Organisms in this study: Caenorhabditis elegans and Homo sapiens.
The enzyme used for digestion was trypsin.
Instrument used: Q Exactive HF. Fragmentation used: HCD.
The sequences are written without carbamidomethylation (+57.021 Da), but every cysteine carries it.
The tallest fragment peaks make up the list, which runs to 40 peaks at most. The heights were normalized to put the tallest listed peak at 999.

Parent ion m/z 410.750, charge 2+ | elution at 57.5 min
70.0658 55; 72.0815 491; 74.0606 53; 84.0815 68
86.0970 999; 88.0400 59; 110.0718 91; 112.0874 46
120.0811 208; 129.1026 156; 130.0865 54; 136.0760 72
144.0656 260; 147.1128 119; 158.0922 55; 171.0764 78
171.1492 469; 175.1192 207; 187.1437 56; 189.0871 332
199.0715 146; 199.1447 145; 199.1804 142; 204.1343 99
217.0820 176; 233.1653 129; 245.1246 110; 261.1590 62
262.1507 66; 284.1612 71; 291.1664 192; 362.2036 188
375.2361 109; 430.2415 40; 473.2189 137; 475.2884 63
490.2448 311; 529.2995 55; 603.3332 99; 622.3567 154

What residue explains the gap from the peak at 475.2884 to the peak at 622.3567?
Peak-to-peak difference 147.0683; matches phenylalanine (F), residue mass 147.0684.

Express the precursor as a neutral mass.
819.485 Da, where the mass equals 2 times (m/z − 1.00728).

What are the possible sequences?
{"VVFIASGK": 0.99}

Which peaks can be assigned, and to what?
147.1128 [y1], 204.1343 [y2], 291.1664 [y3], 362.2036 [y4], 475.2884 [y5], 622.3567 [y6], 199.1447 [b2], 129.1026 [y1-H2O], 130.0865 [y1-NH3], 171.1492 [a2], 233.1653 [internal FI-CO], 261.1590 [internal FI], 72.0815 [imm(V)], 84.0815 [imm(K-NH3)], 86.0970 [imm(L/I)], 120.0811 [imm(F)]